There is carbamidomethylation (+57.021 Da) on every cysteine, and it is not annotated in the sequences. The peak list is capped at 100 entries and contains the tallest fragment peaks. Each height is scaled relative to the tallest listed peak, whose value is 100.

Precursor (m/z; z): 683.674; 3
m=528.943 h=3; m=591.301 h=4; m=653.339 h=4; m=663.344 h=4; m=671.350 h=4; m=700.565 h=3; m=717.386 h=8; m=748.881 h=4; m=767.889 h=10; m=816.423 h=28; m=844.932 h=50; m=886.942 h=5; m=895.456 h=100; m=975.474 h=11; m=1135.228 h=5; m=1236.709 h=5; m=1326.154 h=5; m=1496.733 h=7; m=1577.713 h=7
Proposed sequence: VCTGPTQTRPLSEEQAFK
How sure: probable
PTMs: only the fixed ones | Intensity explained: 78% | Cleavages seen: 6 of 17 | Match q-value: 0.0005 | Neutral mass: 2048.000 Da
Fragment ions: 653.339 y11++ | 767.889 y13++ | 816.423 y14++ | 844.932 y15++ | 895.456 y16++ | 975.474 y17++ | 886.942 y16-NH3++

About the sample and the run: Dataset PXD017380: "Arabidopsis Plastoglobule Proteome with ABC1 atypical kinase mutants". The sample was obtained from Arabidopsis thaliana. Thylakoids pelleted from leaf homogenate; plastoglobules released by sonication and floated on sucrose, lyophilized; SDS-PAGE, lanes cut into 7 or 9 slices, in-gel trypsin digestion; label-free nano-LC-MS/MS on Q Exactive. enzyme=trypsin. These spectra were measured on Q Exactive.